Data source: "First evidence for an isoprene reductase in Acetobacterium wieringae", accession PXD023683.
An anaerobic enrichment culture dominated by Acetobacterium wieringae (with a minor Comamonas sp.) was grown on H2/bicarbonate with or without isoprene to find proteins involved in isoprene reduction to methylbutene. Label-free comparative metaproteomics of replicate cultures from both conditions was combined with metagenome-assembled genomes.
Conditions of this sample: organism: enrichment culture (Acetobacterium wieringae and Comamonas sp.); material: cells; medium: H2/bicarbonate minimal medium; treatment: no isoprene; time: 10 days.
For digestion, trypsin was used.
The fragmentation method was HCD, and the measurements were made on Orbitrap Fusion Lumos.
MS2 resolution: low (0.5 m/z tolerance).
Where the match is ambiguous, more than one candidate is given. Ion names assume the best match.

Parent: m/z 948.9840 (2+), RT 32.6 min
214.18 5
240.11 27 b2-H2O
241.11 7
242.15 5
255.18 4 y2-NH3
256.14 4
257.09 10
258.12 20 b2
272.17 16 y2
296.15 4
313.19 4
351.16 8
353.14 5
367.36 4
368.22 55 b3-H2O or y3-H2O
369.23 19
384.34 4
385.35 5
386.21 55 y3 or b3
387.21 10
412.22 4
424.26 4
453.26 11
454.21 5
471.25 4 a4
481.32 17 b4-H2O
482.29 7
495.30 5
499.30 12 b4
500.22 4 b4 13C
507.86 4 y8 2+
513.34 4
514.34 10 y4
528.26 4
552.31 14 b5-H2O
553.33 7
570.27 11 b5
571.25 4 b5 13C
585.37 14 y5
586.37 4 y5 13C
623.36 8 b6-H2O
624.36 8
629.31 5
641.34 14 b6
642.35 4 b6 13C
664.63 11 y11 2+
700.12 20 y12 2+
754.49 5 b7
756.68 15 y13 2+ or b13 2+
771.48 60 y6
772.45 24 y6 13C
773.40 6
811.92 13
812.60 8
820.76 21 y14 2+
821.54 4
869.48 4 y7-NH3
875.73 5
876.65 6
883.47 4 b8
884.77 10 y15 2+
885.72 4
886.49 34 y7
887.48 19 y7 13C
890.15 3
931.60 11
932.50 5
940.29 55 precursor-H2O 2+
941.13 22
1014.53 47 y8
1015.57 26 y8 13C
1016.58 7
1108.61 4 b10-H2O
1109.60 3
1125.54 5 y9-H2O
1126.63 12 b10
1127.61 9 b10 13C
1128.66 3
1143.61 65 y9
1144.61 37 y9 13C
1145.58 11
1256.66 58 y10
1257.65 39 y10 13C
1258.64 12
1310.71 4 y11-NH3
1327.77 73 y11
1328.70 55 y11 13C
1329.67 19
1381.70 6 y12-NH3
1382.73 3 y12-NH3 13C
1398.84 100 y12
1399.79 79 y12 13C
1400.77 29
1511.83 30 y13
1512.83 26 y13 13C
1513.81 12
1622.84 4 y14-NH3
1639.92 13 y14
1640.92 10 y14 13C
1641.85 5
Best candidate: EQQIAALEKDWAQNPR
Certainty: 0.99
Modifications: none | Elemental formula: C82H129N25O27 | Calculated mass: 1895.9490 Da | Explained intensity: 79% | Bond coverage: 13 of 15 | Precursor neutral mass: 1895.953 Da